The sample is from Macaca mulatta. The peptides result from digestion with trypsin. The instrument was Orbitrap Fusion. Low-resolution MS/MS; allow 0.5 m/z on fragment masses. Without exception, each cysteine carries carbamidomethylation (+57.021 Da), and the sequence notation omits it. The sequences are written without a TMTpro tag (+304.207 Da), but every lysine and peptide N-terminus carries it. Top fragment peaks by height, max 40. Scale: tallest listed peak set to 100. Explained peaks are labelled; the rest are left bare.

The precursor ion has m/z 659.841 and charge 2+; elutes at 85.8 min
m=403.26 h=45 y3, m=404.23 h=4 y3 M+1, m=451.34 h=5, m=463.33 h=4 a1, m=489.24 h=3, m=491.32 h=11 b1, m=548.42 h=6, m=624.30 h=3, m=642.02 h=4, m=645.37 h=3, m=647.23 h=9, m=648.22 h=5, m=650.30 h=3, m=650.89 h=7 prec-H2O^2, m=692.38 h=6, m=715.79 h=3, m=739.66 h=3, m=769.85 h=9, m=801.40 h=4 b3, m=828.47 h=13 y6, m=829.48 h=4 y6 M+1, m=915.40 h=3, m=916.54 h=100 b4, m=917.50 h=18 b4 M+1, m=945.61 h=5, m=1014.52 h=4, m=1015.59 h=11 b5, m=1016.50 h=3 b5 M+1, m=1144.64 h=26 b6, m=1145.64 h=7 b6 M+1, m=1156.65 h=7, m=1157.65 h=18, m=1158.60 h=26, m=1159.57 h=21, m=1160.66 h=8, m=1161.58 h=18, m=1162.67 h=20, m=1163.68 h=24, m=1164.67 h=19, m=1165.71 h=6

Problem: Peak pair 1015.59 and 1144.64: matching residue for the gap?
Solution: The spacing of 129.05 matches glutamate (E), whose residue mass is 129.04.

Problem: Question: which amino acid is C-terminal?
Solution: Arginine, symbol R.

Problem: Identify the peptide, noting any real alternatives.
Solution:
  WYFDVER - 95%